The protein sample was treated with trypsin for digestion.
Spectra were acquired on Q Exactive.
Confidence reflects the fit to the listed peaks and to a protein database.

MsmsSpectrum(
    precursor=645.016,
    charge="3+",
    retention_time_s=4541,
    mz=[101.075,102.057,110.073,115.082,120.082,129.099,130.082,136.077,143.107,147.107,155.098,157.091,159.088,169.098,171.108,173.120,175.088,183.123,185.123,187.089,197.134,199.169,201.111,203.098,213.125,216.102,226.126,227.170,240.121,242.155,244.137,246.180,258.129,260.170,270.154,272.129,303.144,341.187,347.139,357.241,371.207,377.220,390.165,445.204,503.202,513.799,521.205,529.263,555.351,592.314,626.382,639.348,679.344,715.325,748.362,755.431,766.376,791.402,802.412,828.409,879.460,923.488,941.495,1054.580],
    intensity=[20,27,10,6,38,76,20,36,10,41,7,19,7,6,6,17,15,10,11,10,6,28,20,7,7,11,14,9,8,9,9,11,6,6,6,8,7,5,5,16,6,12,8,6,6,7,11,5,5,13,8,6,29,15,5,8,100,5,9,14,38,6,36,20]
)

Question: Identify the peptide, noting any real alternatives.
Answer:
1. LLKEAAEEGLISSSQMVK	high, 99%

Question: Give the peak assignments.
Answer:
| m/z | ion |
|---|---|
| 766.376 | y7 |
| 879.460 | y8 |
| 941.495 | b9 |
| 679.344 | y6 |
| 1054.580 | b10 |
| 592.314 | y5 |
| 377.220 | y3 |
| 246.180 | y2 |
| 755.431 | b7 |
| 626.382 | b6 |
| 115.082 | y2-17^2 |
| 923.488 | b9-18 |
| 555.351 | b5 |
| 347.139 | internal SQM |
| 748.362 | y7-18 |